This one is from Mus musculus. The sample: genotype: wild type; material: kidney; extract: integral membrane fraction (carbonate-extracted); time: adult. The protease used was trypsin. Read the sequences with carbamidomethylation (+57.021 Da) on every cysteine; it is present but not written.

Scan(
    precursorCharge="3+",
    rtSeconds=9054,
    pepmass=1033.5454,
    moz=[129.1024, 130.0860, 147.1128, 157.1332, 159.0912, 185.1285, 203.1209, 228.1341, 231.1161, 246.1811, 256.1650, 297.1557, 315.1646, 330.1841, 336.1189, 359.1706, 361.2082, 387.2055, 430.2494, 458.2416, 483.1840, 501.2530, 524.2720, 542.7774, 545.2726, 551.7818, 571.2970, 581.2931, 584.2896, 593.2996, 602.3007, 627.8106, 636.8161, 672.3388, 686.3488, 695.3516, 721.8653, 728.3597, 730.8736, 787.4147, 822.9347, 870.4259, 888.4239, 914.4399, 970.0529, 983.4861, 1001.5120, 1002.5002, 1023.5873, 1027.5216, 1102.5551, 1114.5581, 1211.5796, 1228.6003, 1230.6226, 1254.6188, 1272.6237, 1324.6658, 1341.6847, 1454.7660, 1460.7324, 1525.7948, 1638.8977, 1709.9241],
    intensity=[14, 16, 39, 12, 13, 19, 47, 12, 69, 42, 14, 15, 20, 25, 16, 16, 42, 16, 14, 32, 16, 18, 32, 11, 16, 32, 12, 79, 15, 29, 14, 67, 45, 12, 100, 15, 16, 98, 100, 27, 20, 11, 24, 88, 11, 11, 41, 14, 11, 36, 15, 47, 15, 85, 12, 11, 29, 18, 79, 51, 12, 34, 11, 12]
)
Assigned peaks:
147.1128: y1 +K
246.1811: y2 +V
361.2082: y3 +D
524.2720: y4 +Y
581.2931: y5 +G
728.3597: y6 +F
914.4399: y7 +W
1027.5216: y8 +L
1114.5581: y9 +S
1228.6003: y10 +N
1341.6847: y11 +I
1454.7660: y12 +I
1525.7948: y13 +A
1638.8977: y14 +L
1709.9241: y15 +A
231.1161: b2 +MV
330.1841: b3 +V
387.2055: b4 +G
458.2416: b5 +A
545.2726: b6 +S
602.3007: b7 +G
888.4239: b10 +GTQ
1001.5120: b11 +I
1102.5551: b12 +T
1460.7324: b16
129.1024: y1-H2O
130.0860: y1-NH3
1211.5796: y10-NH3
1324.6658: y11-NH3
584.2896: b7-H2O
1272.6237: b14-H2O
203.1209: a2
430.2494: a5
157.1332: int. AL-CO
185.1285: int. AL
228.1341: int. IN
256.1650: int. VVG
297.1557: int. INS-H2O
315.1646: int. INS
336.1189: int. GYD
483.1840: int. FGYD
159.0912: imm(W)
Proposed peptide: MVVGASGGTQITTSVALAIINSLWFGYDVK [high]
Mods: none | Elemental formula: C141H224N34O42S | Calculated mass: 3097.6158 Da | Bonds covered: 24 of 29 | From protein: Glutathione hydrolase 1 proenzyme (Ggt1, Q60928) | Species: Mus musculus | Precursor neutral mass: 3097.614 Da | Residues the ladder does not order: M1-V2, G8-Q10, T13-V15